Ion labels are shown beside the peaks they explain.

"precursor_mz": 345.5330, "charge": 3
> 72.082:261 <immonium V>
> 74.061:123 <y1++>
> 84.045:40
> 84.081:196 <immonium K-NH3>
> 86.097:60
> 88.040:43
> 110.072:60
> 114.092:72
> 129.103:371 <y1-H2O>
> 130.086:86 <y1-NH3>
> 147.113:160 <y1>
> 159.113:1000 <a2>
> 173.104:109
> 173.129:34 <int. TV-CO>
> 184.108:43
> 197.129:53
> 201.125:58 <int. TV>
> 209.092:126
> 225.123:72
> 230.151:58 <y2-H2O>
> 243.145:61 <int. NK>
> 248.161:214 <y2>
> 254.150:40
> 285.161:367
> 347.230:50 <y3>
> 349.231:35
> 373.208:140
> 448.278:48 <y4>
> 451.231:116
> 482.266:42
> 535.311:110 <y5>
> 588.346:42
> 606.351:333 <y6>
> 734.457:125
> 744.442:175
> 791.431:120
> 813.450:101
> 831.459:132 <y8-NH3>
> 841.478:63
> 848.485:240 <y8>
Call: SVNKASTVTK
How sure: secure
Formula: C43H79N13O16
Monoisotopic mass: 1033.5768 Da
Matched intensity: 63%
Bond coverage: 7 of 9
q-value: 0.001
Observed mass: 1033.577 Da
Order not fixed by the main ion series: S1-V2, N3-K4

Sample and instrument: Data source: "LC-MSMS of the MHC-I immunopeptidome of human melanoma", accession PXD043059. Organism: Homo sapiens. These peptides were analyzed without prior protease digestion. Measured on orbitrap.